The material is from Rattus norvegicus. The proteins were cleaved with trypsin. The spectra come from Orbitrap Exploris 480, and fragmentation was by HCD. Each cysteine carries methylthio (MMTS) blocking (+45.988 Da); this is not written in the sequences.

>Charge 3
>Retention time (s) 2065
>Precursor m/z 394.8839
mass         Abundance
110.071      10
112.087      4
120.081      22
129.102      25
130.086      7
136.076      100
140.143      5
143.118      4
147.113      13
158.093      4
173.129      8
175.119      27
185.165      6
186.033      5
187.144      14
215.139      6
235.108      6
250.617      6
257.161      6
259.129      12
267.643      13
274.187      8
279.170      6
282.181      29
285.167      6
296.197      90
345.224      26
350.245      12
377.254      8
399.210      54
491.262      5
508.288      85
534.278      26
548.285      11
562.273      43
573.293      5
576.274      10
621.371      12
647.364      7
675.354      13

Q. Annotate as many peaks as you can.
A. 175.119 is y1, 274.187 is y2, 345.224 is y3, 508.288 is y4, 621.371 is y5, 285.167 is b2, 399.210 is b3, 562.273 is b4, 675.354 is b5, 158.093 is y1-NH3, 257.161 is y2-NH3, 491.262 is y4-NH3, 534.278 is a4, 647.364 is a5, 235.108 is int(YA), 112.087 is imm. R-NH3, 136.076 is imm. Y

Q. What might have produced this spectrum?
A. RQNYLYAVR (secure)